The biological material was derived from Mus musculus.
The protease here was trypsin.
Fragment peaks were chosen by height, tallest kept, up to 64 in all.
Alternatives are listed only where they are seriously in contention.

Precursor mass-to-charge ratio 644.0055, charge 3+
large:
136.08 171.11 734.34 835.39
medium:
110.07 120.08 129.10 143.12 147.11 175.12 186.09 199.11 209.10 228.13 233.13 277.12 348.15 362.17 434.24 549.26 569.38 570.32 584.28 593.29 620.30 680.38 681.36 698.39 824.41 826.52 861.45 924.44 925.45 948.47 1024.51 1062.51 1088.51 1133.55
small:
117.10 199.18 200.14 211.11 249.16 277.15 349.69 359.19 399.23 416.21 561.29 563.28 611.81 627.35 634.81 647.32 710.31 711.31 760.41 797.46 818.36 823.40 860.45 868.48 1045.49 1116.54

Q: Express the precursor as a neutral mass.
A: 1928.995 Da, where the mass equals 3 times (m/z − 1.00728).

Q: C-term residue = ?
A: Residue: arginine (R).

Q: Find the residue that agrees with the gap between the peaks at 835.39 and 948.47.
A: Between the peaks lies a gap of 113.08, matching leucine or isoleucine (L/I), for which the residue mass is 113.08.

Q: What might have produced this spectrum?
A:
* VQNATLAVANITNADSATR (high)

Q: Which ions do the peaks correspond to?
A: 143.12 -> internal-AV-CO; 171.11 -> internal-AV; 175.12 -> y1; 186.09 -> internal-NA; 200.14 -> a2; 211.11 -> b2-NH3; 228.13 -> b2; 434.24 -> y4; 549.26 -> y5; 620.30 -> y6; 627.35 -> b6; 680.38 -> b7-H2O; 681.36 -> b7-NH3; 734.34 -> y7; 797.46 -> b8; 818.36 -> y8-NH3; 835.39 -> y8; 868.48 -> b9; 948.47 -> y9; 1045.49 -> y10-NH3; 1062.51 -> y10; 1116.54 -> y11-NH3; 1133.55 -> y11
Probable second peptide in the scan: TPYTIM(ox)FGPDK/2 at m/z 643.31, with 147.11 -> y1; 199.11 -> b2; 359.19 -> y3; 362.17 -> b3; 416.21 -> y4; 563.28 -> y5; 823.40 -> y7